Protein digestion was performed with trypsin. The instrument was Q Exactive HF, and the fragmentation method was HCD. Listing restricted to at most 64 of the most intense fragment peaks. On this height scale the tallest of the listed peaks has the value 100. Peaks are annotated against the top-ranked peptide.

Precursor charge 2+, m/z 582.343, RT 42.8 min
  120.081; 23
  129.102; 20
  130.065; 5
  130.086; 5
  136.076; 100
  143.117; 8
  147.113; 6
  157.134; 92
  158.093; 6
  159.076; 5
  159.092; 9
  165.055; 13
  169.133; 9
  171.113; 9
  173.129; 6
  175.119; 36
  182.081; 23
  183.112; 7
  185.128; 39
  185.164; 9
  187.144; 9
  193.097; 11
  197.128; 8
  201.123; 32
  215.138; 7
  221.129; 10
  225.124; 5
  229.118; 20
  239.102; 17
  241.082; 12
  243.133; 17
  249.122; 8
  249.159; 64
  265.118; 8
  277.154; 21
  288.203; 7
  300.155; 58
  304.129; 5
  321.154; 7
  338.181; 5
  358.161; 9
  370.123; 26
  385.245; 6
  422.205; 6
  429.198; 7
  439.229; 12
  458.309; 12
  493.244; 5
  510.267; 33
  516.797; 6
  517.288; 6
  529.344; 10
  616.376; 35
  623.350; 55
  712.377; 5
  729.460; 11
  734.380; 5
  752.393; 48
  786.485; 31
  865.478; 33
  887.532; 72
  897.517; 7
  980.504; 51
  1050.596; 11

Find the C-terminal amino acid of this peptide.
Arginine, R.

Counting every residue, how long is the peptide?
Length: 11 residues.

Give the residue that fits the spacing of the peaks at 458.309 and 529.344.
Delta = 71.035; match: alanine (A) (residue mass 71.037).

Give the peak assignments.
immonium Y 136.076, y1-NH3 158.093, y1 175.119, a2 249.159, b2 277.154, y2 288.203, y4 458.309, y10-H2O^2 516.797, y10-NH3^2 517.288, y5 529.344, y6 616.376, y7 729.460, y8 786.485, y9 887.532, y10 1050.596

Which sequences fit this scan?
IYTGLSAGLLR (prob. 99%)

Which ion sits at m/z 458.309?
The peak at m/z 458.309 is the ion y4, which here means the last 4 residues (GLLR), charge 1+.

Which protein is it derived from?
Mitochondrial 2-oxoglutarate/malate carrier protein (Slc25a11, Q9CR62), residues 80 to 90.